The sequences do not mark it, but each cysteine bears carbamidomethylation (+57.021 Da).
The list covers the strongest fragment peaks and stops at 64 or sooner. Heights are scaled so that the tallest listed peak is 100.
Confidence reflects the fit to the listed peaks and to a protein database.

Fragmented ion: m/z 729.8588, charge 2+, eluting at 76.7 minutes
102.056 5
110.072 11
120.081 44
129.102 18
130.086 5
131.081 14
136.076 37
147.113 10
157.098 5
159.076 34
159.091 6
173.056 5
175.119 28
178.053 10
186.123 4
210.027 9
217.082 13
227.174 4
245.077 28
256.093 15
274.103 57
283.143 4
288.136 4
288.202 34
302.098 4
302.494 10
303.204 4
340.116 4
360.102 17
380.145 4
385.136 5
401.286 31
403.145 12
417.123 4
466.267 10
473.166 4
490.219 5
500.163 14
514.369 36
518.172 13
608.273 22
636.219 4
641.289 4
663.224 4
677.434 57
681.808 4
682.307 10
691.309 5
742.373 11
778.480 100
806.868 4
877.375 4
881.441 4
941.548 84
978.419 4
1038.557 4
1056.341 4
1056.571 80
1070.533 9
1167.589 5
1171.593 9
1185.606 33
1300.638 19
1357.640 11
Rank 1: TGDEDYTYLILR
How sure: very high, 99%
Mods: none
Theoretical neutral mass: 1457.7038 Da
Mass error: -0.5 ppm
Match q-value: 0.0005
Taxon: Homo sapiens
Peptide ends: one end was not made by the enzyme
Residues whose order the peaks leave open: T1-G2
Assigned peaks: {"175.12": "y1", "288.20": "y2", "401.29": "y3", "514.37": "y4", "677.43": "y5", "778.48": "y6", "941.55": "y7", "1056.57": "y8", "1185.61": "y9", "1300.64": "y10", "159.08": "b2", "274.10": "b3", "403.15": "b4", "518.17": "b5", "1038.56": "y8-18", "256.09": "b3-18", "385.14": "b4-18", "500.16": "b5-18", "663.22": "b6-18", "131.08": "a2", "173.06": "internal GD", "217.08": "internal DE-28", "227.17": "internal LI", "245.08": "internal DE", "302.10": "internal GDE", "360.10": "internal DED", "380.15": "internal DYT", "417.12": "internal GDED", "102.06": "immonium E", "136.08": "immonium Y"}

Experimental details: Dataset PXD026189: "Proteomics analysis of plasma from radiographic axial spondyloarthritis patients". This sample is of Homo sapiens origin. Conditions of this sample: material: depleted plasma; treatment: adalimumab; clinical group: axial spondyloarthritis, non-responder. Proteolysis: trypsin. Data were collected on Q Exactive HF.